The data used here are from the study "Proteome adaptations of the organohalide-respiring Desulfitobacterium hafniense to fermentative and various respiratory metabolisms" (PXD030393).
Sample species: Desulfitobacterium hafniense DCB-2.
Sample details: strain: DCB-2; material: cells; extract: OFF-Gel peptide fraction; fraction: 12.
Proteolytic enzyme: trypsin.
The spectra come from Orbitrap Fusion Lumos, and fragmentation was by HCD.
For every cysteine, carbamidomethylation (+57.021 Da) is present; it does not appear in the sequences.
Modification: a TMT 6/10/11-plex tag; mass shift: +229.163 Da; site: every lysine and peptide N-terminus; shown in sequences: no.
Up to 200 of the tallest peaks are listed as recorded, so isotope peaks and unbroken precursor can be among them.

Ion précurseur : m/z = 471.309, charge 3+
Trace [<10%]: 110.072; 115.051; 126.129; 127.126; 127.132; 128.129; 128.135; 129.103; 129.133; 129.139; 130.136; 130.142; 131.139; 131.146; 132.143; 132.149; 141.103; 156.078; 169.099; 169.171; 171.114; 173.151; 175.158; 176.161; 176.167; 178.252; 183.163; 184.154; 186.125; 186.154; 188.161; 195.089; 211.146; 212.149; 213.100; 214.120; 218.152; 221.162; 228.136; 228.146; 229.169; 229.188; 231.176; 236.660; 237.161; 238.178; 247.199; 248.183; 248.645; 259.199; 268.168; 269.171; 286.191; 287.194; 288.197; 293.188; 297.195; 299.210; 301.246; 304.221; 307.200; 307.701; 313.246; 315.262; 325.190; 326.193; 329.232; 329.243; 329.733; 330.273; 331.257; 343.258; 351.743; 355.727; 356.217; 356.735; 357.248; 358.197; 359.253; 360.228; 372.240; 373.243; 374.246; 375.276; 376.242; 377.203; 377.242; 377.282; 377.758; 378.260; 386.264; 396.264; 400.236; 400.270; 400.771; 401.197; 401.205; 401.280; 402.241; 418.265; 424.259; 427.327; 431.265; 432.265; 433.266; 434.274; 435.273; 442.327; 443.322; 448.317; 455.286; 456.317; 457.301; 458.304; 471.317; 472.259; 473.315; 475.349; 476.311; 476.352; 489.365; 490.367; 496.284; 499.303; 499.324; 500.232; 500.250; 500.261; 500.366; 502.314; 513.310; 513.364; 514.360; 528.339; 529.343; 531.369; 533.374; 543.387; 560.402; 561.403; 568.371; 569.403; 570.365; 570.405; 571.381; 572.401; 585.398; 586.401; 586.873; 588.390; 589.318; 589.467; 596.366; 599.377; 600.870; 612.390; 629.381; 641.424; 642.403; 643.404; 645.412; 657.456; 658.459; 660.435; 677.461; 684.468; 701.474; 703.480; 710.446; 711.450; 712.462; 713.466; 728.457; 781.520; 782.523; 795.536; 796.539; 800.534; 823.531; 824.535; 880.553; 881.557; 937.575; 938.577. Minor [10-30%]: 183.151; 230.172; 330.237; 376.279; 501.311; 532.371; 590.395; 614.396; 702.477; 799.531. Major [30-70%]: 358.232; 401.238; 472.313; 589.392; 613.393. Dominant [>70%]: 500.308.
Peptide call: GNVLPIGGVK
Probability: 99%
PTMs: only the fixed ones
Formula: C59[13C]8H116N14[15N]2O16
Matched intensity: 76%
Protein match: Lon protease (lon, B8FVH1)
Protein's organism: Desulfitobacterium hafniense
Residues whose order the peaks leave open: none
Marked peaks: 115.051 = internal GG, 126.129 = tag reporter, 127.126 = tag reporter, 127.132 = tag reporter, 128.129 = tag reporter, 128.135 = tag reporter, 129.133 = tag reporter, 129.139 = tag reporter, 130.136 = tag reporter, 130.142 = tag reporter, 131.139 = tag reporter, 131.146 = tag reporter, 132.143 = tag reporter 13C, 132.149 = tag reporter 13C, 171.114 = internal IG, 183.151 = internal LP-CO, 184.154 = internal LP-CO 13C, 186.125 = internal NV-CO, 211.146 = internal LP, 212.149 = internal LP 13C, 214.120 = internal NV, 228.136 = internal IGG, 230.172 = cleaved tag, 231.176 = cleaved tag 13C, 238.178 = y2^2+, 259.199 = a1, 268.168 = internal PIG, 269.171 = internal PIG 13C, 287.194 = b1, 288.197 = b1 13C, 325.190 = internal PIGG, 326.193 = internal PIGG 13C, 351.743 = y5^2+, 359.253 = y1-NH3, 373.243 = a2, 374.246 = a2 13C, 376.279 = y1, 377.282 = y1 13C, 400.270 = y6^2+, 400.771 = y6^2+ 13C, 401.238 = b2, 402.241 = b2 13C, 424.259 = internal NVLP, 475.349 = y2, 476.352 = y2 13C, 500.308 = b3, 501.311 = b3 13C, 502.314 = b3 13C2, 514.360 = y3-H2O, 532.371 = y3, 533.374 = y3 13C, 571.381 = y4-H2O, 585.398 = a4, 586.401 = a4 13C, 589.392 = y4, 590.395 = y4 13C, 596.366 = b4-NH3, 613.393 = b4, 614.396 = b4 13C, 702.477 = y5, 703.480 = y5 13C, 710.446 = b5, 711.450 = b5 13C, 795.536 = a6, 796.539 = a6 13C, 799.531 = y6, 800.534 = y6 13C, 823.531 = b6, 824.535 = b6 13C, 880.553 = b7, 881.557 = b7 13C, 937.575 = b8, 938.577 = b8 13C